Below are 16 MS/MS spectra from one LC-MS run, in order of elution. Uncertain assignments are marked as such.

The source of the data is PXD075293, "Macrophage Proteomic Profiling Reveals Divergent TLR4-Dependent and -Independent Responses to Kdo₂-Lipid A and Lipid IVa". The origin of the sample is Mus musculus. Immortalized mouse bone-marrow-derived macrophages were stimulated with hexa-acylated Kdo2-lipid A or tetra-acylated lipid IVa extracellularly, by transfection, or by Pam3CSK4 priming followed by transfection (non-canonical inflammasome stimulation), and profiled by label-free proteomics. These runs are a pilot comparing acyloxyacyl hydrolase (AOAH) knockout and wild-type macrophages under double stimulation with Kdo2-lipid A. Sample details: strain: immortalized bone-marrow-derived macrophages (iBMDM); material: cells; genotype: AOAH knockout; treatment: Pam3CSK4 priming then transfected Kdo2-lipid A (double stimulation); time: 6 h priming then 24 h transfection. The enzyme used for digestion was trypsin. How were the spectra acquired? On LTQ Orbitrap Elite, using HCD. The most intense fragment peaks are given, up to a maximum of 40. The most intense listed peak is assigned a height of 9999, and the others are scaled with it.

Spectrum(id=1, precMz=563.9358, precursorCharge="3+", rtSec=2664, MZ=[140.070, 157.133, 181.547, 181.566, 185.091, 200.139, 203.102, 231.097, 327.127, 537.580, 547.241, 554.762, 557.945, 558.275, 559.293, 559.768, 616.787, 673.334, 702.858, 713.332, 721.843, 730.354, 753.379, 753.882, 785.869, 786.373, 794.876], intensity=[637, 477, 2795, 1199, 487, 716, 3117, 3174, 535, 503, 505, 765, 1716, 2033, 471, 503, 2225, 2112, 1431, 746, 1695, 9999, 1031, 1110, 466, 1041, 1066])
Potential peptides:
1) TENLDDEEK(cam)LNNAK, 15%
2) TENLDDE(cam)EKLNNAK, 5%
3) TENLDDEE(cam)KLNNAK, 5%
4) TENLDD(cam)EEKLNNAK, 5%
Localization is not certain.
Peak annotations (first sequence): 200.14 -> y2-H2O, 203.10 -> a2, 231.10 -> b2, 327.13 -> b3-H2O, 616.79 -> y10++, 673.33 -> y11++, 721.84 -> y12-NH3++, 730.35 -> y12++, 785.87 -> y13-H2O++, 794.88 -> y13++

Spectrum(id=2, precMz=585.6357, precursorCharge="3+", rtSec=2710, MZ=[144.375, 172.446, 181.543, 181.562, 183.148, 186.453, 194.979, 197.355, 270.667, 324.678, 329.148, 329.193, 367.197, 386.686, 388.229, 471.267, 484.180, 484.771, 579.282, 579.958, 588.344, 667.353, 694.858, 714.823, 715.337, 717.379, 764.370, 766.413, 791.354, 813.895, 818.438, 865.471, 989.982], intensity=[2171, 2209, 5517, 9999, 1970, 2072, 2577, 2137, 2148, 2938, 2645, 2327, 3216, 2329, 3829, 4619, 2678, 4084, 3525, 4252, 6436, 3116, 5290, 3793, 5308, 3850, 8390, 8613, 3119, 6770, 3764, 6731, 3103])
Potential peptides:
1) KVVGC(cam)SC(cam)VVVK(cam)DYGK, 50%
2) KVVGC(cam)SC(cam)VVVKD(cam)YGK, 20%
Localization is not certain.
Peak annotations (first sequence): 367.20 -> y3, 579.96 -> prec-NH3+++, 667.35 -> y5, 694.86 -> b12++, 714.82 -> y12++, 764.37 -> y13++, 766.41 -> y6, 791.35 -> b7, 813.90 -> y14++, 865.47 -> y7

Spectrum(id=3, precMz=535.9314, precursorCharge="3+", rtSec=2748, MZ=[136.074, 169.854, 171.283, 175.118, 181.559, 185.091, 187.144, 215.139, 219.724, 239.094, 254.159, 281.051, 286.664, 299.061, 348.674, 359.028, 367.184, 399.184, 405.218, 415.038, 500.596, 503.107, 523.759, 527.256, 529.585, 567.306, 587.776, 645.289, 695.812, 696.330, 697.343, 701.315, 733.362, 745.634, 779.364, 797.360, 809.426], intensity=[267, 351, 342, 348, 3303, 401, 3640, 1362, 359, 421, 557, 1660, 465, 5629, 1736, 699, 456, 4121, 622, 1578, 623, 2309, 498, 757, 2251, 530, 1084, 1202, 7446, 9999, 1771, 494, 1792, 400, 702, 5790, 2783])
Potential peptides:
1) RPNAQELPSM(ox)YQR, 70%
Peak annotations: 136.07 -> immonium Y, 175.12 -> y1, 254.16 -> b2, 348.67 -> b6++, 367.18 -> y6-CH4SO++, 399.18 -> y6++, 405.22 -> b7++, 567.31 -> b5, 696.33 -> b6, 733.36 -> y6-CH4SO, 779.36 -> y6-H2O, 797.36 -> y6, 809.43 -> b7

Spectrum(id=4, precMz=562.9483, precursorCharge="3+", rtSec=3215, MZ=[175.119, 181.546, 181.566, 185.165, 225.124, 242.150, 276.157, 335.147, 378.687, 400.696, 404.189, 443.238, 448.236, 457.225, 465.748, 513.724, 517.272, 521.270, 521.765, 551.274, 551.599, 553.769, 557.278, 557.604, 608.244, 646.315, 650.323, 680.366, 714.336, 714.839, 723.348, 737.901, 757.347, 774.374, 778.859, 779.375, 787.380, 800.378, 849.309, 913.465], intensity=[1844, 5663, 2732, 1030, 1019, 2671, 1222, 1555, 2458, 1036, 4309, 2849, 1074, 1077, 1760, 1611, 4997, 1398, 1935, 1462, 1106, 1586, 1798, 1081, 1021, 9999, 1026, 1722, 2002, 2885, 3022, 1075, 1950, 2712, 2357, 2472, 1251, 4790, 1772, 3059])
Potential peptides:
1) LQEK(cam)EDLQELNDR, 30%
2) LQEKE(cam)DLQELNDR, 15%
3) LQE(cam)KEDLQELNDR, 15%
4) LQEKED(cam)LQELNDR, 10%
Localization is not certain.
Peak annotations (first sequence): 175.12 -> y1, 225.12 -> b2-NH3, 242.15 -> b2, 378.69 -> y6-H2O++, 400.70 -> b6++, 404.19 -> y3, 517.27 -> y4, 521.27 -> b8++, 557.28 -> prec-NH3+++, 646.32 -> y5, 714.34 -> y11-H2O++, 714.84 -> y11-NH3++, 723.35 -> y11++, 757.35 -> y6-NH3, 774.37 -> y6, 778.86 -> y12-NH3++, 787.38 -> y12++, 800.38 -> b6, 913.47 -> b7

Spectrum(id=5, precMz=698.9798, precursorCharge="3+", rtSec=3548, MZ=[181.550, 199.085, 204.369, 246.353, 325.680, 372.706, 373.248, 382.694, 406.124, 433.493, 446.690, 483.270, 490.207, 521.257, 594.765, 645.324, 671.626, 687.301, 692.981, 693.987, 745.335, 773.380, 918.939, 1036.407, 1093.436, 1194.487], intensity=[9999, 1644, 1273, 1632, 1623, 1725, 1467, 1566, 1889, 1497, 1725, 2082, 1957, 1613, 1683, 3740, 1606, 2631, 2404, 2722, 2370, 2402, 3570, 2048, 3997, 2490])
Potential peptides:
1) TPM(ox)SVLQQTGGSMM(diox)DGPGPR, 25%
2) TPM(ox)SVLQQTGGSM(diox)MDGPGPR, 15%
Localization is not certain.
Peak annotations (first sequence): 446.69 -> y8++, 483.27 -> y5, 490.21 -> y9++, 645.32 -> b6, 692.98 -> prec-H2O+++, 773.38 -> b7, 1036.41 -> y10, 1093.44 -> y11, 1194.49 -> y12

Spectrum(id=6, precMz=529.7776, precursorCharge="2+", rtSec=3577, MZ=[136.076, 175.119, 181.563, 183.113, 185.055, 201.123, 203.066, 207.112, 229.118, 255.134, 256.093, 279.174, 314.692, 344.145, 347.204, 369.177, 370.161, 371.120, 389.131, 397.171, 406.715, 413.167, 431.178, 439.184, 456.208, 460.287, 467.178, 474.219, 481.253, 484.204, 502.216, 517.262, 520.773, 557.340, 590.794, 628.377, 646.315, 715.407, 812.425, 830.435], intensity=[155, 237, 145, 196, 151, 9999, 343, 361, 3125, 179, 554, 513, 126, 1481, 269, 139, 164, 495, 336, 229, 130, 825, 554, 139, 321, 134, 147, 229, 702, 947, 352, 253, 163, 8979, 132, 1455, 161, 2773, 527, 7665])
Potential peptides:
1) DIDSAPITAR, 99%
Mods: none
Protein's organism: Mus musculus
Peak annotations: 175.12 -> y1, 185.06 -> internal DS-H2O, 201.12 -> a2, 203.07 -> internal DS, 229.12 -> b2, 279.17 -> y5++, 314.69 -> y6++, 344.15 -> b3, 347.20 -> y3, 406.72 -> y8-H2O++, 413.17 -> b4-H2O, 431.18 -> b4, 460.29 -> y4, 474.22 -> a5, 484.20 -> b5-H2O, 502.22 -> b5, 520.77 -> prec-H2O++, 557.34 -> y5, 628.38 -> y6, 715.41 -> y7, 812.43 -> y8-H2O, 830.44 -> y8

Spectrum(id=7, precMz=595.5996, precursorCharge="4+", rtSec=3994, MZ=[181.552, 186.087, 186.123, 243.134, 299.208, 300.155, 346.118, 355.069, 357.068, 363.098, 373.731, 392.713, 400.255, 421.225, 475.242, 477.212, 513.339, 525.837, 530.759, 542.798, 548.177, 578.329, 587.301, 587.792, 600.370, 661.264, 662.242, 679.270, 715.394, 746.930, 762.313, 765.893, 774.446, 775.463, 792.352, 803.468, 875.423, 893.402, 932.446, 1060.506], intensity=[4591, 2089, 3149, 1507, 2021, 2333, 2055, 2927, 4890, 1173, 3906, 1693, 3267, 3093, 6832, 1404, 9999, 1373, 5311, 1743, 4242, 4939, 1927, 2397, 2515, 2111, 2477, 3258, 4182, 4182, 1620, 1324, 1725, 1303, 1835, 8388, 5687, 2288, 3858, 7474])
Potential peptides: unidentified

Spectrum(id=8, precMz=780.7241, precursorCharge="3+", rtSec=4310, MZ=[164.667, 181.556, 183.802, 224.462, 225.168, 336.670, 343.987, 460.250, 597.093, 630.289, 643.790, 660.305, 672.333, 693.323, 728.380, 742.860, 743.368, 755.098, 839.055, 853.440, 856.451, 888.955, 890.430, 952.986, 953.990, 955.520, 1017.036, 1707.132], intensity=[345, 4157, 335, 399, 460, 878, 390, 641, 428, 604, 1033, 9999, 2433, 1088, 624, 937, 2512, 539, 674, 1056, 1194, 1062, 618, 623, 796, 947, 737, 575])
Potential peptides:
1) SGYQQAASEH(cam)GLVVIAPDTSPR, 25%
2) SGYQQAASE(cam)HGLVVIAPDTSPR, 15%
Localization is not certain.
Peak annotations (first sequence): 336.67 -> y6++, 460.25 -> y4, 643.79 -> b12++, 672.33 -> y6, 693.32 -> b13++, 742.86 -> b14++, 743.37 -> y7, 853.44 -> y16++, 856.45 -> y8, 888.96 -> y17++, 952.99 -> y18++, 955.52 -> y9, 1017.04 -> y19++

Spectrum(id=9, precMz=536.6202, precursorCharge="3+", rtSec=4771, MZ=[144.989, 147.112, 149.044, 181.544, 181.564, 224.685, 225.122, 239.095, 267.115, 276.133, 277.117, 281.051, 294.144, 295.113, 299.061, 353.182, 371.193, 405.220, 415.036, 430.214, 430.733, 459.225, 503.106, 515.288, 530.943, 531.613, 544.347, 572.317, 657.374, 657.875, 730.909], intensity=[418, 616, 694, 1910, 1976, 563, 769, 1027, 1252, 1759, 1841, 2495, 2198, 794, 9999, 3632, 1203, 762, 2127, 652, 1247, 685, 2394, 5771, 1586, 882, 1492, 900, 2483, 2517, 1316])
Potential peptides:
1) M(ox)FGIDK(cam)DAIVQAVK, 20%
2) M(ox)FGIDKD(cam)AIVQAVK, 10%
3) M(ox)FGID(cam)KDAIVQAVK, 10%
Localization is not certain.
Peak annotations (first sequence): 147.11 -> y1, 267.12 -> a2, 295.11 -> b2, 515.29 -> prec-CH4SO+++, 530.94 -> prec-NH3+++, 544.35 -> y5, 572.32 -> y10++, 657.37 -> y12++, 657.88 -> y12++ 13C, 730.91 -> y13++

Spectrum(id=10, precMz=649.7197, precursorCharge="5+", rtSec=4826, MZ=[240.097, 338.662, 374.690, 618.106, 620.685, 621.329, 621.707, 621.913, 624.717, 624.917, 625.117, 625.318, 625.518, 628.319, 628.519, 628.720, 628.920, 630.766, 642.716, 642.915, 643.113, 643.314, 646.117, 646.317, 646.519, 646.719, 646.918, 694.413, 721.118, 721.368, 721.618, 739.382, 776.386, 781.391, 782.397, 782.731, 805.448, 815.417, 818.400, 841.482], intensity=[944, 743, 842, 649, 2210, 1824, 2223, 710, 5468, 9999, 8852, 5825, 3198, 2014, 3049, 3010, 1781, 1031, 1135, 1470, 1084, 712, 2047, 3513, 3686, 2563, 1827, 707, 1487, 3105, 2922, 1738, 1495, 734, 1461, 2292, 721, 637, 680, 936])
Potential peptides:
1) QQTQHAVEGDC(cam)DIH(ox)VLKQDGQFSVLFTK, 15%
2) QQTQH(ox)AVEGDC(cam)DIHVLKQDGQFSVLFTK, 15%
Localization is not certain.
Peak annotations (first sequence): 240.10 -> b2-NH3, 338.66 -> b6-H2O++, 646.12 -> prec-H2O^5, 646.32 -> prec-NH3^5, 646.52 -> prec-NH3^5 13C, 646.72 -> prec-NH3^5 13C2, 646.92 -> prec-NH3^5 13C3, 694.41 -> y6, 805.45 -> y14++, 841.48 -> y7

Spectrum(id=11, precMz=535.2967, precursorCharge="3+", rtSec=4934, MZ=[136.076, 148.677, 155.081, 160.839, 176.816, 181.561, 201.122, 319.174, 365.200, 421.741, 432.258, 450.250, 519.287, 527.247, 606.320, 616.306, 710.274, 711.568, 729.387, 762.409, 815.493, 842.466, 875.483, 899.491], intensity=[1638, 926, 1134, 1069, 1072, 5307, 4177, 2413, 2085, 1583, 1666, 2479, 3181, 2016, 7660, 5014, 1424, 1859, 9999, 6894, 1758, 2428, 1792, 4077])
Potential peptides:
1) RSDGSLLLGVSSLSGR, 99%
Mods: none
Protein's organism: Mus musculus
Peak annotations: 201.12 -> internal SL, 319.17 -> y3, 365.20 -> b7++, 421.74 -> b8++, 432.26 -> y4, 450.25 -> b9++, 519.29 -> y5, 606.32 -> y6, 616.31 -> b6, 729.39 -> b7, 762.41 -> y8, 842.47 -> b8, 875.48 -> y9, 899.49 -> b9

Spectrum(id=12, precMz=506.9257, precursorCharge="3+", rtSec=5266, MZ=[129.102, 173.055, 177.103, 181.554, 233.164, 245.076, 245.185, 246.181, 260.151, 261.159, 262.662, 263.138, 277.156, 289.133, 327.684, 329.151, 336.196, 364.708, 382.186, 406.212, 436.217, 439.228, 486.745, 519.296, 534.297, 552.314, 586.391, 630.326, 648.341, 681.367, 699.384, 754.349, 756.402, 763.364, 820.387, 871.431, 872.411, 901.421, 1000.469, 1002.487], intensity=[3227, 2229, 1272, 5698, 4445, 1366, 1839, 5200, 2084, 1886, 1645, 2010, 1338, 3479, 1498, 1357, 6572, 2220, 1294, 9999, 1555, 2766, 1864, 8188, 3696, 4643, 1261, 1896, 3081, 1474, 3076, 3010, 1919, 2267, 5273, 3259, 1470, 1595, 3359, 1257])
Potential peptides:
1) SLHTLFGDELC(cam)KV, 99%
Mods: carbamidomethylation on C11
Protein's organism: Bos taurus
Peak annotations: 173.06 -> internal GD, 233.16 -> internal LF-CO, 245.08 -> internal DE, 246.18 -> y2, 260.15 -> y4++, 261.16 -> internal LF, 289.13 -> internal C(cam)K, 382.19 -> y6++, 406.21 -> y3, 436.22 -> b8++, 439.23 -> b4, 519.30 -> y4, 534.30 -> b5-H2O, 552.31 -> b5, 630.33 -> y5-H2O, 648.34 -> y5, 681.37 -> b6-H2O, 699.38 -> b6, 756.40 -> b7, 763.36 -> y6, 820.39 -> y7, 871.43 -> b8, 1000.47 -> b9

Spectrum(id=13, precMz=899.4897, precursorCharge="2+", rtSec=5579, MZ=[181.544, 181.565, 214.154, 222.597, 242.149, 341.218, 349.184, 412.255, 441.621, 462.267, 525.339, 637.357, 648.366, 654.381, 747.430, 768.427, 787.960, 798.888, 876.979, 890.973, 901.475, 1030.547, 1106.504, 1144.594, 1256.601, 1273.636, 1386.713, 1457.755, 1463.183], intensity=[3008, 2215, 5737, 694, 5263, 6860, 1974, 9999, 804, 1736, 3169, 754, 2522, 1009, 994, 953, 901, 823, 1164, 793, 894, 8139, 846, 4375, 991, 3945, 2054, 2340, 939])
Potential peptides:
1) (cam)-AIVAIENPADVSVISSR, 70%
Peak annotations: 214.15 -> a2, 242.15 -> b2, 341.22 -> b3, 349.18 -> y3, 412.26 -> b4, 462.27 -> y4, 525.34 -> b5, 648.37 -> y6, 654.38 -> b6, 747.43 -> y7, 768.43 -> b7, 890.97 -> prec-NH3++, 1030.55 -> y10, 1144.59 -> y11, 1256.60 -> y12-NH3, 1273.64 -> y12, 1386.71 -> y13, 1457.76 -> y14

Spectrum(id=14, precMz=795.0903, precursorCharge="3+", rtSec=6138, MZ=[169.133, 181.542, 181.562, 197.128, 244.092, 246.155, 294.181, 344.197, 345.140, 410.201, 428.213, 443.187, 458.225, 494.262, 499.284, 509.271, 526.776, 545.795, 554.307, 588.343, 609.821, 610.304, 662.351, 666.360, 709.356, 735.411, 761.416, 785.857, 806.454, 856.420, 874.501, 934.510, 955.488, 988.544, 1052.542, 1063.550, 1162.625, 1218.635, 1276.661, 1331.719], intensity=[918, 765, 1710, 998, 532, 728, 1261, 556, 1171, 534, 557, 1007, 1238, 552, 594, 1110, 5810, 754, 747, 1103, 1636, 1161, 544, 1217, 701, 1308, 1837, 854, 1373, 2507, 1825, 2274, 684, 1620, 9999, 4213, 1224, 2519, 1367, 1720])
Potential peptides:
1) VK(cam)DVYVITDQIPVFVTM(ox)SQK, 35%
2) (cam)-VKDVYVITDQIPVFVTM(ox)SQK, 20%
3) VKD(cam)VYVITDQIPVFVTM(ox)SQK, 15%
Localization is not certain.
Peak annotations (first sequence): 169.13 -> internal PV-CO, 197.13 -> internal PV, 244.09 -> internal DQ, 344.20 -> y3-H2O, 345.14 -> internal TDQ, 458.23 -> internal ITDQ, 499.28 -> b4, 526.78 -> y9++, 545.80 -> b9++, 609.82 -> b10++, 662.35 -> b5, 666.36 -> b11++, 709.36 -> y6, 761.42 -> b6, 856.42 -> y7, 874.50 -> b7, 955.49 -> y8, 988.54 -> y9-CH4SO, 1052.54 -> y9, 1218.64 -> b10, 1276.66 -> y11-NH3, 1331.72 -> b11

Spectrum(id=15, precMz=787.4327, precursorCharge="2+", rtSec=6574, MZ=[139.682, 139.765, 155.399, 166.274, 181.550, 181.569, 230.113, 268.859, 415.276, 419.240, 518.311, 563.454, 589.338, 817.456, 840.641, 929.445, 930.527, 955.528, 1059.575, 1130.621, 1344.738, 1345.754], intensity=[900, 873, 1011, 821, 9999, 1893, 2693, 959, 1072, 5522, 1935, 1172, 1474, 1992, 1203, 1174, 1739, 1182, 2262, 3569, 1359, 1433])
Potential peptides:
1) TQTLAELDLAVPFR, 99%
Mods: none
Protein's organism: Mus musculus
Peak annotations: 230.11 -> b2, 419.24 -> y3, 518.31 -> y4, 589.34 -> y5, 817.46 -> y7, 930.53 -> y8, 1059.58 -> y9, 1130.62 -> y10, 1344.74 -> y12

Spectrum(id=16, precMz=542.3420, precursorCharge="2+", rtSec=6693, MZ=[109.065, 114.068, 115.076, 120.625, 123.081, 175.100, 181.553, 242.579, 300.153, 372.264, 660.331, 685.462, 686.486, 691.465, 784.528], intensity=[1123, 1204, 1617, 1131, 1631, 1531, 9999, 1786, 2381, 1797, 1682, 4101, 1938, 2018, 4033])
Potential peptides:
1) ADIVQLLLAK, 60%
Peak annotations: 300.15 -> b3, 685.46 -> y6, 784.53 -> y7